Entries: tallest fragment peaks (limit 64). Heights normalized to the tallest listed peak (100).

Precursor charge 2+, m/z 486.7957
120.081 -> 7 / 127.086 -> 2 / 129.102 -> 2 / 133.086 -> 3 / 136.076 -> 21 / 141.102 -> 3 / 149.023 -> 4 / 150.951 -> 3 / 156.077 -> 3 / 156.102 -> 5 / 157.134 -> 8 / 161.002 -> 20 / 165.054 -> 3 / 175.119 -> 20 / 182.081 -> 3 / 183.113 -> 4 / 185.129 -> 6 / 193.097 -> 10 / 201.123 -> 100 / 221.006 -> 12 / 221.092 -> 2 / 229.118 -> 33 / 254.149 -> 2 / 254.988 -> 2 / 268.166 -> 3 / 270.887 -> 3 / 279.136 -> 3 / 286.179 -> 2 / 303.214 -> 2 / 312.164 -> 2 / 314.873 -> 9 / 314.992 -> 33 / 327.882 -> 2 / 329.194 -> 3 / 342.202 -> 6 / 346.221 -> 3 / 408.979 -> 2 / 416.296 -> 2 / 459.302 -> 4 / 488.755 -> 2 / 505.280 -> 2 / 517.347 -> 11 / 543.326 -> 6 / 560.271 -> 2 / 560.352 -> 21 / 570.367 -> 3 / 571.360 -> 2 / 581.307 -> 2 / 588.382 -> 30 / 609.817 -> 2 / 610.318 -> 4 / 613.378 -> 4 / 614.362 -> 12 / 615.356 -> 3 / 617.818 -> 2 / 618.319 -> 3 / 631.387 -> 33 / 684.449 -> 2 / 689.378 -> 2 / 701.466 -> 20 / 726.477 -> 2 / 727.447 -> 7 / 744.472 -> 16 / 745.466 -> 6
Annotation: 175.119 = y1 | 346.221 = y2 | 459.302 = y3 | 560.352 = y4 | 631.387 = y5 | 744.472 = y6 | 229.118 = b2 | 342.202 = b3 | 329.194 = y2-NH3 | 543.326 = y4-NH3 | 613.378 = y5-H2O | 614.362 = y5-NH3 | 727.447 = y6-NH3 | 201.123 = a2 | 157.134 = internal-IA-CO | 185.129 = internal-IA | 268.166 = internal-IAT-H2O | 286.179 = internal-IAT
Candidate: DIIATLK[Carbamyl]R (confidence 0.90)
Mods: carbamylation on K7 | Error: +0.5 ppm | Bonds covered: 6 of 7 | Residues whose order the peaks leave open: D1-I2

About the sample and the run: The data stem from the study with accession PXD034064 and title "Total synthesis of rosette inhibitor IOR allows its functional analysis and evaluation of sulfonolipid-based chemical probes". Proteolysis: trypsin.